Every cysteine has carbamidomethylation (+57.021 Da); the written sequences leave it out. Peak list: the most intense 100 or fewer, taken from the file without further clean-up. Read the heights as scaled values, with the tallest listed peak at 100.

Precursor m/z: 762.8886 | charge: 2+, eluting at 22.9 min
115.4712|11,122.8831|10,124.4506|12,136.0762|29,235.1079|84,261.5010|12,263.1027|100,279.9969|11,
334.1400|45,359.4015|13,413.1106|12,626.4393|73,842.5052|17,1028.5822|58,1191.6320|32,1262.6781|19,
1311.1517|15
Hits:
1. DFAYGETDPLIRK (confidence 90%)
PTMs: none
Formula: C69H105N17O22
Calculated monoisotopic mass: 1523.7620 Da
Error: +0.4 ppm
Bonds covered: 5 of 12
Species: Homo sapiens
Precursor neutral mass: 1523.763 Da
Assignments: 626.44 [y5] | 842.51 [y7] | 1028.58 [y9] | 1191.63 [y10] | 1262.68 [y11] | 263.10 [b2] | 334.14 [b3] | 235.11 [a2] | 136.08 [immonium Y]

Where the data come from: The sample was obtained from Homo sapiens. Sample details: strain: HEK293; material: cultured cells; genotype: expressing SELENON R189* nonsense variant (FLAG-tagged); treatment: sodium selenite; dose: 1 µM; extract: FLAG immunoprecipitation, gel-separated. The protease here was trypsin. Spectra were recorded on Q Exactive using HCD fragmentation.